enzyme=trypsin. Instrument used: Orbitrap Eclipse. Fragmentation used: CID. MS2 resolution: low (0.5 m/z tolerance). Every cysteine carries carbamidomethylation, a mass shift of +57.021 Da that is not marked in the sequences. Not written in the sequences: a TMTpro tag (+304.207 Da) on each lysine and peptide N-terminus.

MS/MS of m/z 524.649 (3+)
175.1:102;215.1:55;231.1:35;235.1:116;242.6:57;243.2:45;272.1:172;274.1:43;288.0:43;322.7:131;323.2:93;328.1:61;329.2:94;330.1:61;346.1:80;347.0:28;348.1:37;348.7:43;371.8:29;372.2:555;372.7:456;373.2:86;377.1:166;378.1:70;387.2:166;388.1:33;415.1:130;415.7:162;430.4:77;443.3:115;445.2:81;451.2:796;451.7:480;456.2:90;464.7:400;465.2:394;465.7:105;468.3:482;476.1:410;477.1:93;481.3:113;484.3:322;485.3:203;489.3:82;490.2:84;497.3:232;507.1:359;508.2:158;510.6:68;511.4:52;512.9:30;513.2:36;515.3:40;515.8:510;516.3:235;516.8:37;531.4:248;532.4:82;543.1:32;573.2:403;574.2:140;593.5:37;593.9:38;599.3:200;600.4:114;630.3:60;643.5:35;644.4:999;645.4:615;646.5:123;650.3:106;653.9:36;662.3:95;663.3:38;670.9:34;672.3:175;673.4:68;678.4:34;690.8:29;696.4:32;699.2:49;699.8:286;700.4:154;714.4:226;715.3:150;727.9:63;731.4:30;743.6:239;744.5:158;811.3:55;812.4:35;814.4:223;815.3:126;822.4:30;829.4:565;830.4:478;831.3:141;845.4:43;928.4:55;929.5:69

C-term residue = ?
Arginine [R].

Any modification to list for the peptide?
No, there is none to report.

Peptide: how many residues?
The peptide has 11 residues.

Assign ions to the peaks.
y1 at 175.1 | y2 at 274.1 | y3 at 387.2 | y3 isotope at 388.1 | y8^2 at 464.7 | y4 at 484.3 | b2 at 531.4 | b2 isotope at 532.4 | y5 at 599.3 | b3 at 644.4 | b9^2 at 650.3 | y6 at 714.4 | b4 at 743.6 | y7 at 829.4 | y8 at 928.4

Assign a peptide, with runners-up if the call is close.
LLLVDDDPLVR 90% or LLIVDDDPLVR 10%
I/L variants: identical fragment masses.

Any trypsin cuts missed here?
There are none.